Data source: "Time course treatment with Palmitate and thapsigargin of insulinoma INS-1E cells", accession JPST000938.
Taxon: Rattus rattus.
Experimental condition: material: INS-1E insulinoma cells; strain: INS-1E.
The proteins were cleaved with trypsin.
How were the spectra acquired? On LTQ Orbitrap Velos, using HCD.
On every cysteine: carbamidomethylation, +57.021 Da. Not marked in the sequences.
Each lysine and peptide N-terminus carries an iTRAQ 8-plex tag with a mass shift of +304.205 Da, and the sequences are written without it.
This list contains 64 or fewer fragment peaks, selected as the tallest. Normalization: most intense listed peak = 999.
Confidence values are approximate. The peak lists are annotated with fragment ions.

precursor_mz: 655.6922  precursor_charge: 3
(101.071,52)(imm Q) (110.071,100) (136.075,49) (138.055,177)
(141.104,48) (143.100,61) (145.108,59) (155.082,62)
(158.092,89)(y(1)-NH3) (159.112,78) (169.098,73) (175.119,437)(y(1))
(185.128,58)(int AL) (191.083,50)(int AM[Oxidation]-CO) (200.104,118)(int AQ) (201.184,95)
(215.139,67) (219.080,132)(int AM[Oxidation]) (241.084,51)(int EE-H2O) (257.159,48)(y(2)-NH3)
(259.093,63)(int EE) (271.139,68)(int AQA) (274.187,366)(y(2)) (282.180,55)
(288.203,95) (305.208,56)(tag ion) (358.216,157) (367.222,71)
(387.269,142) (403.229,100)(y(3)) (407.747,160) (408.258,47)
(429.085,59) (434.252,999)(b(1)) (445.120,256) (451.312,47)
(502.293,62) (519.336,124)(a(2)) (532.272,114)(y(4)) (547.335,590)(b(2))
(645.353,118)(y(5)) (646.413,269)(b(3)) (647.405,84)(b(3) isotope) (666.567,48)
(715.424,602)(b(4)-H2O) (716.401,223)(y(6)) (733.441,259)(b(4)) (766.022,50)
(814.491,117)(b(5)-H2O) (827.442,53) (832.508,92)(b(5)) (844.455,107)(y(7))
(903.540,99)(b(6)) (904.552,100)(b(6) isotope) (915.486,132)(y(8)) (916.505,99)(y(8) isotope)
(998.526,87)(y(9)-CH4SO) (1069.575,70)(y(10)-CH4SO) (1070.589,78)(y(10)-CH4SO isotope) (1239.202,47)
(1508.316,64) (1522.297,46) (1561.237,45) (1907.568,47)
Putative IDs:
  EIVSVAM[Oxidation]AQALEEVR, probability 99%
Chemical formula: C77[13C]7H145N22[15N]O28S | Precursor error: -0.4 ppm | Explained intensity: 71% | Bonds covered: 14 of 14 | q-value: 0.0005 | Precursor neutral mass: 1964.055 Da